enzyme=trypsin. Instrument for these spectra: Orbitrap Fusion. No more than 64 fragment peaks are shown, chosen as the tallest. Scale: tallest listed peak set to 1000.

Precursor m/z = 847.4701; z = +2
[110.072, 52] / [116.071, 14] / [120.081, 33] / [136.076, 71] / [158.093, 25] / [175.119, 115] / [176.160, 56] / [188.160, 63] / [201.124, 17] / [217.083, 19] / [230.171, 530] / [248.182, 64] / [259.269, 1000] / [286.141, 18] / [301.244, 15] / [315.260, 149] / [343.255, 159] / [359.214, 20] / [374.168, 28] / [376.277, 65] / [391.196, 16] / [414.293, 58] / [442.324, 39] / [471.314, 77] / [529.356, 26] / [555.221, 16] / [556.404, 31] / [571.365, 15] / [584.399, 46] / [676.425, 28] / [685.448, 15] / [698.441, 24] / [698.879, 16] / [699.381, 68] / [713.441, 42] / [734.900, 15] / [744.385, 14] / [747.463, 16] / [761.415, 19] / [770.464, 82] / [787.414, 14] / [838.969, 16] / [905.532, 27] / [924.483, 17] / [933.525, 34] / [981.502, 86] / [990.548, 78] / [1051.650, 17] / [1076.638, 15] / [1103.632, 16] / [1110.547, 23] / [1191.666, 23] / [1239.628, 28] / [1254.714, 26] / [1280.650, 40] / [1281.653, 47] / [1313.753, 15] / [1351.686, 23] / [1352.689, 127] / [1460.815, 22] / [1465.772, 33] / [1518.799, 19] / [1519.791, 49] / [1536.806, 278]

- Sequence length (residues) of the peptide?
  Residue count: 14.

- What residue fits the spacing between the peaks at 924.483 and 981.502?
  It works out to 57.019, which fits glycine (G) (residue mass 57.021).

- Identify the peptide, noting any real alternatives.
  (tmt)-IAGLEGYGLSISER 0.99

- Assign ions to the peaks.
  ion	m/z
y_1	175.119
y_3	391.196
y_7	761.415
y_8	924.483
y_9	981.502
y_10	1110.547
y_12	1280.650
y_13	1351.686
b_1	343.255
b_2	414.293
b_3	471.314
b_4	584.399
b_5	713.441
b_6	770.464
b_7	933.525
b_8	990.548
b_9	1103.632
y_1-NH3	158.093
y_3-NH3	374.168
y_7-NH3	744.385
a_1	315.260
a_4	556.404
a_5	685.448
a_7	905.532
imm(Y)	136.076
whole tag	230.171
y_12 isotope	1281.653